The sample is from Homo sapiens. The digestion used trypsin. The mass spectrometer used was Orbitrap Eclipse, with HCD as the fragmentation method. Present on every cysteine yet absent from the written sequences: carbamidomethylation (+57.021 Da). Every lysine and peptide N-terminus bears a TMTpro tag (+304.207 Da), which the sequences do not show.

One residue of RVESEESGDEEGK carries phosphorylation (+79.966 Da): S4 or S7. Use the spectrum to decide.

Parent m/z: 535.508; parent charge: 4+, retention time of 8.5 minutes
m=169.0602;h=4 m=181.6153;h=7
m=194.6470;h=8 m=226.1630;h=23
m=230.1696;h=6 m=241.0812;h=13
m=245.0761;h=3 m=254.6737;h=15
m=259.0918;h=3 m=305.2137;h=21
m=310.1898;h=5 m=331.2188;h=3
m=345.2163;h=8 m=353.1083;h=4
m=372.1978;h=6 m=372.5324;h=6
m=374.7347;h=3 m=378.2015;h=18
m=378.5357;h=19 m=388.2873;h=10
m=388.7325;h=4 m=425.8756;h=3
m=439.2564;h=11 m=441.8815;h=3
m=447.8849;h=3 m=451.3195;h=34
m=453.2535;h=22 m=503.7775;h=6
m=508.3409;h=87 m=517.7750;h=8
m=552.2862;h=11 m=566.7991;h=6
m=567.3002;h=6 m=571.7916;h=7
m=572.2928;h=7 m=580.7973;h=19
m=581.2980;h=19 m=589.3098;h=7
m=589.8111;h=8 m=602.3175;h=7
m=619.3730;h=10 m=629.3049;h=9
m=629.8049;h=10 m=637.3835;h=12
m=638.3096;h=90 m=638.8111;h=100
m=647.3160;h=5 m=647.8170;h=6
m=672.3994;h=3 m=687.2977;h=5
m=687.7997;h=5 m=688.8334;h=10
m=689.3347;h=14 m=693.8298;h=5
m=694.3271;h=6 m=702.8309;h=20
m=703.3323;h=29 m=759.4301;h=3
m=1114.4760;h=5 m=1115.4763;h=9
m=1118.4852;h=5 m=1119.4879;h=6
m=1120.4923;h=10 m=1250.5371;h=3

For b4^2 at 388.7325, b5^2 at 453.2535 and b6^2 at 517.7750, S7 gives a match and placement on S4 gives none. The residue carrying it is S7: RVESEES(+79.97)GDEEGK.

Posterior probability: 0.99
Fragment ions:
638.8111,b9-98^2 M+1
638.3096,b9-98^2
508.3409,y2
451.3195,y1
703.3323,b10-98^2 M+1
226.1630,y1^2
453.2535,b5^2
305.2137,cleaved tag
702.8309,b10-98^2
581.2980,b8-98^2 M+1
580.7973,b8-98^2
254.6737,y2^2
241.0812,int. EE-18
637.3835,y3
552.2862,b7-98^2
619.3730,y3-18
517.7750,b6^2
345.2163,b3^2
310.1898,y3-18^2
687.7997,b9^2 M+1
687.2977,b9^2
388.7325,b4^2
672.3994,b3-17
245.0761,int. DE
259.0918,int. EE
759.4301,b4-17